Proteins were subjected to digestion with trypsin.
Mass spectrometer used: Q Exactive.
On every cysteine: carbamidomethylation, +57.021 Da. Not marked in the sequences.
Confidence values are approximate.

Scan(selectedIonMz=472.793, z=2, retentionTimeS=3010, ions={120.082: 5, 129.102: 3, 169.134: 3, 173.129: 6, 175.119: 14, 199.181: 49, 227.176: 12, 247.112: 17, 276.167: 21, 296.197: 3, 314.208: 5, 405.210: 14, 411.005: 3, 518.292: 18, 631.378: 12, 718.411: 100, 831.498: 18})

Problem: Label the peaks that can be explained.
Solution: 175.119 y1; 276.167 y2; 405.210 y3; 518.292 y4; 631.378 y5; 718.411 y6; 831.498 y7; 227.176 b2; 314.208 b3; 296.197 b3-H2O; 199.181 a2

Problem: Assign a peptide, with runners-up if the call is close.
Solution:
1. LLSLIETR 0.99

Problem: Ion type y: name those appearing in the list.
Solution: y1, y2, y3, y4, y5, y6 and y7.

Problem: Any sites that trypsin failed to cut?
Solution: Missed cleavages: none.